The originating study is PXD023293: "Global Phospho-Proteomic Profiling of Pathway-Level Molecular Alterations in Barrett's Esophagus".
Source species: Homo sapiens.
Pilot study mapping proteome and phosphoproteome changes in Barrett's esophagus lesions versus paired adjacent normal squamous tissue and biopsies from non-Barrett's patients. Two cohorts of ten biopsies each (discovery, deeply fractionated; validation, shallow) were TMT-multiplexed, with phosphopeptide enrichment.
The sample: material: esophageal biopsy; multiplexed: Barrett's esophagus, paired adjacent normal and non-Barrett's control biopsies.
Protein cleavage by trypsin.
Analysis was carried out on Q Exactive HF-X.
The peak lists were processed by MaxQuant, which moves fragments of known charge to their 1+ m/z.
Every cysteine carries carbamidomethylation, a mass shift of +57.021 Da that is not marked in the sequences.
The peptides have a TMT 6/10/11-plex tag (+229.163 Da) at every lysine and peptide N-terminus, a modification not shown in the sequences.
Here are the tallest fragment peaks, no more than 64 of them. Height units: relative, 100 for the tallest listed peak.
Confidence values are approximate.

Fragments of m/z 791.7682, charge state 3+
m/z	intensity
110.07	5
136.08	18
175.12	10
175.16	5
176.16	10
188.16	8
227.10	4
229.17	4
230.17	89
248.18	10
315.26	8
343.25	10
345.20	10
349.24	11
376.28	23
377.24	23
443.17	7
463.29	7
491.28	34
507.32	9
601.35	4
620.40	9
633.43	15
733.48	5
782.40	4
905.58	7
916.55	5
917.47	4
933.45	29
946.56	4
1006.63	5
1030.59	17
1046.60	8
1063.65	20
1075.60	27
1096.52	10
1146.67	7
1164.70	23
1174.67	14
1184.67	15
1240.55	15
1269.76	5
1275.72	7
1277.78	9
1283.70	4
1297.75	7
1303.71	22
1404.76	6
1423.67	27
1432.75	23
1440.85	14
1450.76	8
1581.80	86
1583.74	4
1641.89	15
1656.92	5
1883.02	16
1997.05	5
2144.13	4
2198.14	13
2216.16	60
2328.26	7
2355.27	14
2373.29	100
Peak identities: immonium Y 136.08, whole tag 230.17, a1 349.24, y1 376.28, b1 377.24, internal PETD 443.17, a2 463.29, b2 491.28, y4 905.58, b6 933.45, y5 1006.63, y6 1063.65, b7 1096.52, y7 1164.70, y8 1277.78, y9 1440.85, b12 1583.74, y11 1656.92, y13 1883.02, y14 1997.05, parent 2373.29
Top hit: FNPETDYLTGTDGKK (confidence 0.99)
Mods: only the fixed ones
Molecular formula: C98[13C]12H172N21[15N]3O33
Error: -0.2 ppm
Share of listed intensity explained: 46%
Cleavages seen: 11 of 14
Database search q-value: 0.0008